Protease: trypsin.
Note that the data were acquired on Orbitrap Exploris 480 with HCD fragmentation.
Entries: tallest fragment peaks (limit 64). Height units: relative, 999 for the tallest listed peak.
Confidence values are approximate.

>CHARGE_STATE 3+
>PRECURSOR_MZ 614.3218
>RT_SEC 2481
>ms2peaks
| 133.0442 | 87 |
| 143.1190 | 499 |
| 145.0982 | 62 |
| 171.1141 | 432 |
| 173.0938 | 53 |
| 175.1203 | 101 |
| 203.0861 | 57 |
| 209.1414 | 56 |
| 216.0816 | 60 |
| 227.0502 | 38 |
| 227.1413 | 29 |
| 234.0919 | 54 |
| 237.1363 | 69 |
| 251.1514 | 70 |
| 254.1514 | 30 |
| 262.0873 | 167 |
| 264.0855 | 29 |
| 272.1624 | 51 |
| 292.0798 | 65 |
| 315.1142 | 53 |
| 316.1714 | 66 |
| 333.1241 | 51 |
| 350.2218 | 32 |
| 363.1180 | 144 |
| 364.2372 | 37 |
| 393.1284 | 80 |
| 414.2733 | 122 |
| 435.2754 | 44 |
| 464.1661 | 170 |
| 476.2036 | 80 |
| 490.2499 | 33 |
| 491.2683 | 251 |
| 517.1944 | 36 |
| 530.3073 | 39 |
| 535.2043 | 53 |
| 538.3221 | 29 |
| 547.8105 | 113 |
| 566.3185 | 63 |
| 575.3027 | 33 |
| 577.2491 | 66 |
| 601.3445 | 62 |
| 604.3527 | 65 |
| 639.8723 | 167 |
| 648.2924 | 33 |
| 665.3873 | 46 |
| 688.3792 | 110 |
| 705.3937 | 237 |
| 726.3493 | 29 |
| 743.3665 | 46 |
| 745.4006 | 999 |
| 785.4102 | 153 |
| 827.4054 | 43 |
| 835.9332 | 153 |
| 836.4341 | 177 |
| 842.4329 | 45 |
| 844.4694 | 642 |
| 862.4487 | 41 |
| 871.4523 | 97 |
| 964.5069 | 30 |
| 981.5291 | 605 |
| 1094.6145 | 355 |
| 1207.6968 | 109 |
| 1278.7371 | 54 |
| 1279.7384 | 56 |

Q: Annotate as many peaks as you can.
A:
y1 175.1203
y4 530.3073
y5 601.3445
y6 688.3792
y7 745.4006
y8 844.4694
y9 981.5291
y9(2+) 491.2683
y10 1094.6145
y10(2+) 547.8105
y11 1207.6968
y11(2+) 604.3527
y12 1278.7371
y12(2+) 639.8723
y13(2+) 705.3937
y14(2+) 785.4102
y15(2+) 835.9332
y16(2+) 871.4523
b2 171.1141
b3 272.1624
y9-NH3 964.5069
y16-H2O(2+) 862.4487
b3-H2O 254.1514
b8-H2O 842.4329
b9-H2O(2+) 490.2499
a2 143.1190
int AT-CO 145.0982
int AT 173.0938
int MA 203.0861
int HV-CO 209.1414
int TC(cam)-CO 234.0919
int HV 237.1363
int LH 251.1514
int TC(cam) 262.0873
int C(cam)M-CO 264.0855
int C(cam)M 292.0798
int ATC(cam)-H2O 315.1142
int MAI 316.1714
int ATC(cam) 333.1241
int LHV 350.2218
int C(cam)MA 363.1180
int ILH 364.2372
int TC(cam)M 393.1284
int AILH 435.2754
int ATC(cam)M 464.1661
int C(cam)MAI 476.2036
immonium C(cam) 133.0442
y15(2+) M+1 836.4341
y12 M+1 1279.7384

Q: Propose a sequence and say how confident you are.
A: VATC(cam)MAILHVGSAQQVR
Probability: 0.99
Runners-up: nothing close

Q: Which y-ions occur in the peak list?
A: y1, y4, y5, y6, y7, y8, y9, y10, y11, y12, y13, y14, y15 and y16.

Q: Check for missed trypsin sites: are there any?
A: The peptide contains none.

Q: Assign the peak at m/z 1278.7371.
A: That's y12 at m/z 1278.7371, in other words the last 12 residues (AILHVGSAQQVR), charge 1+.